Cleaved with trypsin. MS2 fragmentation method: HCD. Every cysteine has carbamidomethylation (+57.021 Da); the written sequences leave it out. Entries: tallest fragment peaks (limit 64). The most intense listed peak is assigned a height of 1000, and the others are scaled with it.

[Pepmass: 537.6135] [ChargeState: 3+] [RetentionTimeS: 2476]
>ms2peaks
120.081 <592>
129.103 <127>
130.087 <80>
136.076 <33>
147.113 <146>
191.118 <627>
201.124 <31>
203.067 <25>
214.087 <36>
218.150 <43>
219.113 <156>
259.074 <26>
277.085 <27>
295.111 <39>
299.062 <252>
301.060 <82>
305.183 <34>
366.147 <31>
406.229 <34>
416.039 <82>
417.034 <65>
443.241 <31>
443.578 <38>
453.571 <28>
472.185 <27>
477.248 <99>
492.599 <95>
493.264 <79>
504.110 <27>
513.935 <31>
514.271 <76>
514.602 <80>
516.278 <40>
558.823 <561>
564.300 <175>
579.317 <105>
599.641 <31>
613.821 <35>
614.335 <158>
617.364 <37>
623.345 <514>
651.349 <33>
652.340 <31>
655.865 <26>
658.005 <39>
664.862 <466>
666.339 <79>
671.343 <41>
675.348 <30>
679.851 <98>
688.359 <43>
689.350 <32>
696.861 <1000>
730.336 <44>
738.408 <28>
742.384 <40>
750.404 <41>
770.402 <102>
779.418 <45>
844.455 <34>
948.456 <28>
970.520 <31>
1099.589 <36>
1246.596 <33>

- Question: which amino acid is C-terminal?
  K, lysine.

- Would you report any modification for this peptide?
  Yes, the following: oxidation on M3.

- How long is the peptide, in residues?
  The peptide has 15 residues.

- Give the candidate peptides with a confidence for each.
  AFM[+15.9949]EPLRSVASTSAK
Est. probability: 0.99
Runners-up: none in contention

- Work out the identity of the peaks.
  * 120.081 = immonium F
* 129.103 = y1-18
* 130.087 = y1-17
* 147.113 = y1
* 191.118 = a2
* 201.124 = y2-17
* 218.150 = y2
* 219.113 = b2
* 259.074 = M[+15.9949]E-18 internal
* 277.085 = M[+15.9949]E internal
* 295.111 = FM[+15.9949] internal
* 305.183 = y3
* 366.147 = b3
* 406.229 = y4
* 493.264 = y5
* 513.935 = y14^3+
* 516.278 = prec-64^3+
* 558.823 = y11^2+
* 564.300 = y6
* 614.335 = y12-18^2+
* 623.345 = y12^2+
* 664.862 = y13-64^2+
* 696.861 = y13^2+
* 750.404 = y8
* 770.402 = y14^2+
* 948.456 = b8